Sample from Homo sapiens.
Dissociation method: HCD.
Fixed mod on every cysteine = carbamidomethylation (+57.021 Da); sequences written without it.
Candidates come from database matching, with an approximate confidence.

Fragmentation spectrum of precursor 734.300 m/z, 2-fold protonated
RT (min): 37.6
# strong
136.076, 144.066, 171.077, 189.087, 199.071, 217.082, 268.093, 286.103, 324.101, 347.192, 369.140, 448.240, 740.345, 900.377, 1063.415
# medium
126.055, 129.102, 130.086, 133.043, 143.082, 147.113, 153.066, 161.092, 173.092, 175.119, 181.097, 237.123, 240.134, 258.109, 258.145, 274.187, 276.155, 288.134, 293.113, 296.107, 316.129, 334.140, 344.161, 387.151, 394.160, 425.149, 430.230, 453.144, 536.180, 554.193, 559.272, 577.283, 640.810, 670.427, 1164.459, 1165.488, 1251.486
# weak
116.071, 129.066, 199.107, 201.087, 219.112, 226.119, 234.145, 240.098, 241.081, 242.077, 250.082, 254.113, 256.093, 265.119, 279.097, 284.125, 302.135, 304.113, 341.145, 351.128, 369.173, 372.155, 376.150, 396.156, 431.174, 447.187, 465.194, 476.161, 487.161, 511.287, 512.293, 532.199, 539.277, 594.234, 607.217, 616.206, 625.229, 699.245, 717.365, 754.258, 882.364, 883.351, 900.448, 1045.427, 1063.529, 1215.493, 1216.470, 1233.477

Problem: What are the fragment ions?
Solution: 147.11 (y1), 276.16 (y2), 347.19 (y3), 448.24 (y4), 577.28 (y5), 740.35 (y6), 900.38 (y7), 217.08 (b2), 304.11 (b3), 129.10 (y1-H2O), 130.09 (y1-NH3), 258.15 (y2-H2O), 430.23 (y4-H2O), 559.27 (y5-H2O), 882.36 (y7-H2O), 883.35 (y7-NH3), 1045.43 (y8-H2O), 199.07 (b2-H2O), 286.10 (b3-H2O), 387.15 (b4-H2O), 189.09 (a2), 173.09 (internal-TA), 201.09 (internal-AE), 237.12 (internal-TY-CO), 265.12 (internal-TY), 284.13 (internal-ETA-H2O), 293.11 (internal-YE), 296.11 (internal-YC-CO), 302.14 (internal-ETA), 324.10 (internal-YC), 376.15 (internal-YET-H2O), 394.16 (internal-YET), 425.15 (internal-TYC), 431.17 (internal-ETAE), 453.14 (internal-CYE), 465.19 (internal-YETA), 487.16 (internal-YCY), 554.19 (internal-CYET), 616.21 (internal-YCYE), 133.04 (Imm-C(cam)), 136.08 (Imm-Y)

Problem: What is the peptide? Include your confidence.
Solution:
#1 DTSTYCYETAEK - confident